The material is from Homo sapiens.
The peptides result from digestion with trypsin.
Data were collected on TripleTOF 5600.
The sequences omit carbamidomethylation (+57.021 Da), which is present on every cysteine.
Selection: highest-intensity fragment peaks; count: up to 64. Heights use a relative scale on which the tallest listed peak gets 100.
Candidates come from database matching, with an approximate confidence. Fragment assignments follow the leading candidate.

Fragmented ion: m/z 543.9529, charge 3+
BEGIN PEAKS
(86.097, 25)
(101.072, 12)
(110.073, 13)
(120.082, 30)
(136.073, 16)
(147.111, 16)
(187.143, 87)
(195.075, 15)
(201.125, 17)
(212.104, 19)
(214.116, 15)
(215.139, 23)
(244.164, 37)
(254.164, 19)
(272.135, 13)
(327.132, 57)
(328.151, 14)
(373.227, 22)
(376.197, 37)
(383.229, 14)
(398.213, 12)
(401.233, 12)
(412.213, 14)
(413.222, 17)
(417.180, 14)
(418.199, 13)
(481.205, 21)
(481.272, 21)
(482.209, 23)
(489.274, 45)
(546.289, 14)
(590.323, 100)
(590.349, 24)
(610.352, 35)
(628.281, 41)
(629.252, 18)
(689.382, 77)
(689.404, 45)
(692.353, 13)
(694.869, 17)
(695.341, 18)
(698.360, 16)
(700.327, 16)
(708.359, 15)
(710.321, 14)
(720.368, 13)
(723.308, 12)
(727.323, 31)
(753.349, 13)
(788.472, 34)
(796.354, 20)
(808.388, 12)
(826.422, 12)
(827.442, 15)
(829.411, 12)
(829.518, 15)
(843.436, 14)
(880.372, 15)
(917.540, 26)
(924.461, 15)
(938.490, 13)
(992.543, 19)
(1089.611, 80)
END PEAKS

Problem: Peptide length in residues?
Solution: It has 15 residues.

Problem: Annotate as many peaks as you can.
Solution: 376.197 [y3]; 489.274 [y4]; 590.323 [y5]; 689.404 [y6]; 788.472 [y7]; 992.543 [y9]; 1089.611 [y10]; 708.359 [y13 2+]; 215.139 [b2]; 695.341 [b7]; 272.135 [y2-NH3]; 924.461 [b9-NH3]; 187.143 [a2]; 327.132 [int(PND)]; 417.180 [int(DPGF)]; 481.205 [int(PNDPG)]; 86.097 [immonium L/I]; 120.082 [immonium F]

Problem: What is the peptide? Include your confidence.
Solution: TIPNDPGFVVTLSNR (0.99)

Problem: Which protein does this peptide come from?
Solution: Ubiquitin carboxyl-terminal hydrolase 7 (USP7, Q93009), residues 802 to 816.

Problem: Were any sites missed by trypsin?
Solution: Zero missed sites.

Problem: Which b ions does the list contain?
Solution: b2 and b7.

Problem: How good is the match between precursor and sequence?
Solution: We calculate m/z 543.9580, so the error is -9.4 ppm.